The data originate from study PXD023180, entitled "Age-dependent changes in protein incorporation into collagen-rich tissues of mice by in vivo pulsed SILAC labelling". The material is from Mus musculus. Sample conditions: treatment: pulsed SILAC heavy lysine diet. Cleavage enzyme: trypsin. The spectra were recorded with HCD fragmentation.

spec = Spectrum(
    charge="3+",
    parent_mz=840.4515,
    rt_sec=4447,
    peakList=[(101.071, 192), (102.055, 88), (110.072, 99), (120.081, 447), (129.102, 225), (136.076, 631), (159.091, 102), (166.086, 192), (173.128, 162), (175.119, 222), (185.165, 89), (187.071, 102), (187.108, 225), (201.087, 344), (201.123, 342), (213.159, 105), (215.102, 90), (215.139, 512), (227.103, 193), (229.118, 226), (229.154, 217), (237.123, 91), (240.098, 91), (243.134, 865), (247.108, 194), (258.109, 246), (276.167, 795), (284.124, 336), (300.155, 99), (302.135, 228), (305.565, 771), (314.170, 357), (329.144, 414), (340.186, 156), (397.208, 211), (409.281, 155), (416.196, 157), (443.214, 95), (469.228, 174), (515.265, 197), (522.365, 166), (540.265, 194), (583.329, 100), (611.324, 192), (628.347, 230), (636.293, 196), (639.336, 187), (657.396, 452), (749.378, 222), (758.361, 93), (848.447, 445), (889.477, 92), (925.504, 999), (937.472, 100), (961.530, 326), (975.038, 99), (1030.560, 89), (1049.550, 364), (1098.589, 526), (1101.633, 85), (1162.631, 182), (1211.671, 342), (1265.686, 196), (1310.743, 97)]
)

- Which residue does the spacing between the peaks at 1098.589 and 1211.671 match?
  The spacing of 113.082 matches leucine or isoleucine (L/I), whose residue mass is 113.084.

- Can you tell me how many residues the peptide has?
  Peptide length = 23 residues.

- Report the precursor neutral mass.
  Taking the proton mass 1.00728 off the m/z and then multiplying by 3 gives 2518.333 Da.

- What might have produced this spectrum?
  IEAEQVPELEAVLHLVIASSDTR [0.99]

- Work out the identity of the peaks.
  y17 2+ = 925.504; b2 = 243.134; y2 = 276.167; y10 = 1098.589; a2 = 215.139; y8 = 848.447; internal AEQ = 329.144; b3 = 314.170; y11 = 1211.671; y9 = 961.530; y7 = 749.378; y1 = 175.119; y6 = 636.293; internal PELEA = 540.265; immonium Q = 101.071; internal PELEAV = 639.336; internal PELE = 469.228; internal PEL = 340.186; internal EAV = 300.155; y18 2+ = 975.038; immonium H = 110.072; y12 = 1310.743; b4 = 443.214; y19-NH3 2+ = 1030.560; immonium E = 102.055

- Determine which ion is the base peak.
  m/z 925.504 corresponds to y17 2+, i.e. the last 17 residues (PELEAVLHLVIASSDTR), charge 2+.

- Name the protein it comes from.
  Proteasome adapter and scaffold protein ECM29 (Ecpas, Q6PDI5), residues 246 to 268.